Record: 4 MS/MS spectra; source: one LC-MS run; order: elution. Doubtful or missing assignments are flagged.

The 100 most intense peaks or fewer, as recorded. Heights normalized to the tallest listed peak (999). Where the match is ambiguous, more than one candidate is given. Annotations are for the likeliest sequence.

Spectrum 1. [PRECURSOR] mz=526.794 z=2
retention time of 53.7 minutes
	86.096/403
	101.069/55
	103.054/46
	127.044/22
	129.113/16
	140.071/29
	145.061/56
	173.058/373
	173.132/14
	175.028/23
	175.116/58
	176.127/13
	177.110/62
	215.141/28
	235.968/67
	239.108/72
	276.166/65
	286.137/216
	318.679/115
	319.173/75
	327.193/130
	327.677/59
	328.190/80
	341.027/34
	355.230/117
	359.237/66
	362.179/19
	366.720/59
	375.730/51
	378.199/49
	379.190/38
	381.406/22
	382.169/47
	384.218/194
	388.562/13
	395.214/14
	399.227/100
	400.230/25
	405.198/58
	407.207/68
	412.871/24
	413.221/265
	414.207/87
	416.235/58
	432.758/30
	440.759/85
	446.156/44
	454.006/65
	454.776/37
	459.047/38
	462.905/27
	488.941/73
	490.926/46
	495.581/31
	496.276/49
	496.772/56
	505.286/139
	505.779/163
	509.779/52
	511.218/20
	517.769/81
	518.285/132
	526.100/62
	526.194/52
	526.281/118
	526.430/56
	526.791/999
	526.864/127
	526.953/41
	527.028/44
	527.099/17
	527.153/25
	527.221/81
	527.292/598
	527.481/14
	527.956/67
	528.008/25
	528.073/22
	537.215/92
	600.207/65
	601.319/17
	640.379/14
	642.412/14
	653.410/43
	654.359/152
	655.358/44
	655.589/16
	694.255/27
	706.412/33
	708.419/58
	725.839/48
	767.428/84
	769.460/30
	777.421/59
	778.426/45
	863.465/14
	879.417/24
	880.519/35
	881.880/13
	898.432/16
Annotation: 86.096 = L/I immonium, 101.069 = Q immonium, 129.113 = R immonium, 145.061 = a(1), 173.058 = b(1), 175.116 = y(1), 276.166 = y(2), 286.137 = b(2), 318.679 = y(5)-H2O++, 319.173 = y(5)-NH3++, 355.230 = ILQ internal, 395.214 = y(3)-H2O, 399.227 = b(3), 400.230 = b(3) 13C, 413.221 = y(3), 518.285 = precursor-NH3++, 526.791 = precursor++, 640.379 = b(5), 654.359 = y(5), 655.358 = y(5) 13C, 777.421 = b(6), 778.426 = b(6) 13C, 880.519 = y(7)
Hits:
1. (carb)-EILQIHTR - 0.90
Monoisotopic mass: 1051.5774 Da
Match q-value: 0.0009
Protein: AAA family ATPase (aaa, I3R764)
Precursor neutral mass: 1051.573 Da
Residues whose order the peaks leave open: Q4-I5

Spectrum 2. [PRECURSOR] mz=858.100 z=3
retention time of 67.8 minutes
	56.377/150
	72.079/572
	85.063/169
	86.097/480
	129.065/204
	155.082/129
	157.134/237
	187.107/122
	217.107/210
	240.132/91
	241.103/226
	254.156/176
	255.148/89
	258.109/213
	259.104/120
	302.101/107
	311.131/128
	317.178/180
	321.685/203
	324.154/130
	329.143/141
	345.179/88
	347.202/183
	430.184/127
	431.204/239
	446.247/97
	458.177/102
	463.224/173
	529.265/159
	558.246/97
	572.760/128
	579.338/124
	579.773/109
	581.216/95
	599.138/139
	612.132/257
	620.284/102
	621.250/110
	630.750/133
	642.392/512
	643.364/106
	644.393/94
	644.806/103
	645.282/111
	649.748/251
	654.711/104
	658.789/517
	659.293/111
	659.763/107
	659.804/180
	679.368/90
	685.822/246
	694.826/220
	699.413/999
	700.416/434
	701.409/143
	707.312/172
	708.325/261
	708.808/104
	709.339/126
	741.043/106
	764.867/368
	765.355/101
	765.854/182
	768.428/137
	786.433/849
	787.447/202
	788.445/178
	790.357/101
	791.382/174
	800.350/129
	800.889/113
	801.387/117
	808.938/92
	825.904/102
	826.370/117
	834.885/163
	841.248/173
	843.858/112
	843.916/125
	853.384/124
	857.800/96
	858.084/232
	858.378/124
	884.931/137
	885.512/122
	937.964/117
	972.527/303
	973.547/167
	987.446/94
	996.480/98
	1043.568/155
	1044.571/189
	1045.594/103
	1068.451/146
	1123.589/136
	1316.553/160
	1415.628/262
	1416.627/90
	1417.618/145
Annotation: 72.079 = V immonium, 86.097 = L/I immonium, 259.104 = b(2), 347.202 = y(3), 642.392 = y(6), 699.413 = y(7), 700.416 = y(7) 13C, 708.808 = b(13)++, 765.355 = b(14)++, 765.854 = b(14)++ 13C, 768.428 = y(8)-H2O, 786.433 = y(8), 800.889 = b(15)++, 801.387 = b(15)++ 13C, 884.931 = b(17)-H2O++, 885.512 = y(9), 972.527 = y(10), 1043.568 = y(11), 1044.571 = y(11) 13C
Hits:
1. (carb)-SQATQDSVREDGVIASVSGPVVTAR - 0.35
2. other - 0.65
Precursor neutral mass: 2571.278 Da

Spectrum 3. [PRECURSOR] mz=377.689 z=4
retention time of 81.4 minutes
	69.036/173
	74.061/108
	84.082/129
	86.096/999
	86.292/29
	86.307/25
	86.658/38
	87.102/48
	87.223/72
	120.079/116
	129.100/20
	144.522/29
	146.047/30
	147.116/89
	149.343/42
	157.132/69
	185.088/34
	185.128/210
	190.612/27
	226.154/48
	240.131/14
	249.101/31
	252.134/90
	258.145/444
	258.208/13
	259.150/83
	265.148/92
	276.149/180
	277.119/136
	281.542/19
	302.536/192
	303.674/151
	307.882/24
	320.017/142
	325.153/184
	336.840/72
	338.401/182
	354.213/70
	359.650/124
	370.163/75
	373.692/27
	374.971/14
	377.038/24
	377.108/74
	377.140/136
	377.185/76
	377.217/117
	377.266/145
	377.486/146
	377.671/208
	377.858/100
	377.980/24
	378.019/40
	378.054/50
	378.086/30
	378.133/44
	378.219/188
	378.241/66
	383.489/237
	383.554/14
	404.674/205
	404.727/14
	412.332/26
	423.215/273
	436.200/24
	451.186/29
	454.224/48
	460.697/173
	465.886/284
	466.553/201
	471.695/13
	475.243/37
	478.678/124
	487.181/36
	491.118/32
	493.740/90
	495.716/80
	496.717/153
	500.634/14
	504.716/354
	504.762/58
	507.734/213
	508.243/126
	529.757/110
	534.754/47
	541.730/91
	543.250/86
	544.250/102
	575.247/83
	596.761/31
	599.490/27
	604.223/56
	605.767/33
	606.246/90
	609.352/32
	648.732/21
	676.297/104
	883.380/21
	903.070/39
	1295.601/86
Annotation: none
Hits: no peptide assigned
Precursor neutral mass: 1506.727 Da

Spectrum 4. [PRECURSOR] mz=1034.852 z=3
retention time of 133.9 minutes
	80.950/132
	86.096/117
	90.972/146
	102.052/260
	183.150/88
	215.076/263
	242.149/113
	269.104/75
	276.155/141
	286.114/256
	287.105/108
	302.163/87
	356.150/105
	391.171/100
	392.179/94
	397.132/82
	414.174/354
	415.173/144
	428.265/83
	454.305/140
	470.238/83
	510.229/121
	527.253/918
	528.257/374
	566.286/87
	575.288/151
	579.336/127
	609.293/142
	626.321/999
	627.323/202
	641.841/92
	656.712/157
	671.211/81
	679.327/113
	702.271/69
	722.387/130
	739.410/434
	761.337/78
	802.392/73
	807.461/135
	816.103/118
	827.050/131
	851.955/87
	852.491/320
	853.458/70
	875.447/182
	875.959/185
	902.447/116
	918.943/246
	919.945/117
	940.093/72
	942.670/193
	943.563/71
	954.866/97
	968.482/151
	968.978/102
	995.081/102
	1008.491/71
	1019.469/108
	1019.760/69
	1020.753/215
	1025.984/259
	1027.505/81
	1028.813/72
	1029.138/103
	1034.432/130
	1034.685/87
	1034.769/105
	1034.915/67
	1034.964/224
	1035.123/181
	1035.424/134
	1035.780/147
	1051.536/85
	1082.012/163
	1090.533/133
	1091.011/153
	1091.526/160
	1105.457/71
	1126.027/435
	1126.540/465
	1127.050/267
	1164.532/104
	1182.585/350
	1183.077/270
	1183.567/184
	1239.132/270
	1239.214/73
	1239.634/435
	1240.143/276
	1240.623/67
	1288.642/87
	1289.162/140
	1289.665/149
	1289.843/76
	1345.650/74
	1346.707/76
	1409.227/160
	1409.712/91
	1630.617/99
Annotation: 86.096 = L/I immonium, 215.076 = b(2), 242.149 = QL internal, 269.104 = MH internal, 276.155 = y(2), 286.114 = b(3), 414.174 = b(4), 510.229 = b(5)-NH3, 527.253 = b(5), 528.257 = b(5) 13C, 609.293 = b(6)-NH3, 626.321 = b(6), 627.323 = b(6) 13C, 722.387 = b(7)-NH3, 739.410 = b(7), 852.491 = b(8), 875.447 = y(15)++, 918.943 = y(16)++, 968.482 = y(17)++, 968.978 = y(17)++ 13C, 1025.984 = y(18)++, 1051.536 = y(9), 1082.012 = y(19)-NH3++, 1090.533 = y(19)++, 1126.027 = y(20)++, 1182.585 = y(10), 1239.132 = y(22)++, 1239.634 = y(22)++ 13C, 1240.143 = y(22)++ 13C2, 1288.642 = y(23)++, 1409.227 = y(25)++
Hits:
1. (carb)-GNAQLVLIAEDVSPEEIVMHLPELADEK - 0.85
2. other - 0.15
Monoisotopic mass: 3101.5591 Da
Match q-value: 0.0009
Protein: Large ribosomal subunit protein eL8 (rpl7AE, I3R865)
Precursor neutral mass: 3101.534 Da
Residues whose order the peaks leave open: G1-N2, P14-V18, H20-D26, E27-K28

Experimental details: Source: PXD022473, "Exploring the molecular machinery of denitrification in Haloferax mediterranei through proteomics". Sample species: Haloferax mediterranei ATCC 33500. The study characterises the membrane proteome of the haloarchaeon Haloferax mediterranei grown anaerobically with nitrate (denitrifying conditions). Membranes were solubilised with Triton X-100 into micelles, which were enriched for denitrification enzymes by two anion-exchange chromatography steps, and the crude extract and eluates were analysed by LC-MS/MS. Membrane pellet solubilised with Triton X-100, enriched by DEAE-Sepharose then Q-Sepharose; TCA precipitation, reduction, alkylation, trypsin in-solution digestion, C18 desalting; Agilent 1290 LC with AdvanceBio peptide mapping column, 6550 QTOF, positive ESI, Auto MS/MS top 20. Conditions of this sample: strain: R-4 (ATCC 33500); material: membrane fraction (detergent micelles); genotype: wild type; treatment: anaerobic with 50 mM nitrate (denitrifying); time: 6 days anaerobic incubation; medium: 20% salt water with 0.5% yeast extract; extract: Triton X-100 solubilised membrane proteins; method: reversed-phase peptide LC, positive ESI QTOF, Auto MS/MS. Proteolysis was carried out with trypsin. How were the ions fragmented? By CID.